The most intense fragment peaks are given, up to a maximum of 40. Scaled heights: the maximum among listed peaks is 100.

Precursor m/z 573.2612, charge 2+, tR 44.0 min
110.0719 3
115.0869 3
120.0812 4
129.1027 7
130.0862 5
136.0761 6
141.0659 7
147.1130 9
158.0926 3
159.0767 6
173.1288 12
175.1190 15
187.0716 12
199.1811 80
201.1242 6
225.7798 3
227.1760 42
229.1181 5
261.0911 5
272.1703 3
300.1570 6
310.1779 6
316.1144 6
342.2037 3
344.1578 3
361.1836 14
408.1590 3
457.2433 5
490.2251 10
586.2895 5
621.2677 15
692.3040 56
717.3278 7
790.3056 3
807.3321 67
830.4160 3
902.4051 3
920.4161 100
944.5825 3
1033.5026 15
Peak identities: {"y1": 147.11, "y2": 310.18, "y3": 457.24, "y4": 586.29, "y5": 717.33, "y6": 830.42, "b2": 187.07, "b3": 316.11, "y1-H2O": 129.10, "y1-NH3": 130.09, "a2": 159.08, "F immonium": 120.08, "Y immonium": 136.08}
Possible identities: {"ADELMEFYK": 0.90}
Molecular formula: C52H76N10O17S; Precursor mass error: -2.8 ppm; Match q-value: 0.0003; Measured neutral mass: 1144.508 Da; Residues the ladder does not order: A1-D2
Probable second peptide in the scan: LLLDAMEGER (2+), giving y1 175.12, b2 227.18, y3 361.18, y4 490.23, y5 621.27, y6 692.30, y7 807.33, y8 920.42, y9 1033.50

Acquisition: The sample was digested using trypsin. Fragmentation type: HCD.